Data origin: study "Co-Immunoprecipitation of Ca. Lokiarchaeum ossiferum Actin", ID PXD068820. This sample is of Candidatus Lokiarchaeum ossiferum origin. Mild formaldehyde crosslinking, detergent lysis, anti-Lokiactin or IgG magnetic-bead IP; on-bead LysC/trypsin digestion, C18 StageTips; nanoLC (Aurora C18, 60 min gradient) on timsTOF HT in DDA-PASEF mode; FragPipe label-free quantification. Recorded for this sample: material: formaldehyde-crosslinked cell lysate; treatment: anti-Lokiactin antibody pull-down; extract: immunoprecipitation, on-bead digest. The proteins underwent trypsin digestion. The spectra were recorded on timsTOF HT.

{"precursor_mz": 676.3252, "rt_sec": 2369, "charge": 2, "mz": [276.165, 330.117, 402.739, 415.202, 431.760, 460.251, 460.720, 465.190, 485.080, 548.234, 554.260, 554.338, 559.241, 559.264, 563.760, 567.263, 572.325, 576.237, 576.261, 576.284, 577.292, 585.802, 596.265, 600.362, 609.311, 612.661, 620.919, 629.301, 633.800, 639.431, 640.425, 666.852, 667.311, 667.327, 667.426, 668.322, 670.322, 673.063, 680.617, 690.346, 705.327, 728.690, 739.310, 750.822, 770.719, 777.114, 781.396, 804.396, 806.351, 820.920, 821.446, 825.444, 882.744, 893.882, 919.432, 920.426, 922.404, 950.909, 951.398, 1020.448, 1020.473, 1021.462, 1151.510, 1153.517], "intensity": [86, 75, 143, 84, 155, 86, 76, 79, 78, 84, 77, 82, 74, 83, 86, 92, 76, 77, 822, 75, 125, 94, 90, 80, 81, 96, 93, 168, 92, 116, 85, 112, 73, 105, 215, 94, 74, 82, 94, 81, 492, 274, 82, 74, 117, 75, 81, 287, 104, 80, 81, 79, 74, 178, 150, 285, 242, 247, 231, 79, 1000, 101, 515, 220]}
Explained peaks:
  276.165 y2
  576.284 y4
  705.327 y5
  804.396 y6
  919.432 y7
  1020.473 y8
  1151.510 y9
  576.261 y9^2+
  548.234 b5
  559.264 y4-17
  567.263 y9-18^2+
  415.202 b4-18
  629.301 b6-18
  667.311 p-18^2+
Leading candidate: SIMTDVEHYTR
Estimated probability: 0.99
Mods: none
Formula: C57H90N16O20S
Monoisotopic mass: 1350.6238 Da
Explained intensity: 41%
Bond coverage: 7 of 10
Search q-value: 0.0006
Source protein: Actin, cytoplasmic 2 (NEF87_003313, A0ABY6HUK8)
Residues: 43-53
Taxon: Candidatus Lokiarchaeum
Precursor neutral mass: 1350.636 Da
Specificity: one end was not made by the enzyme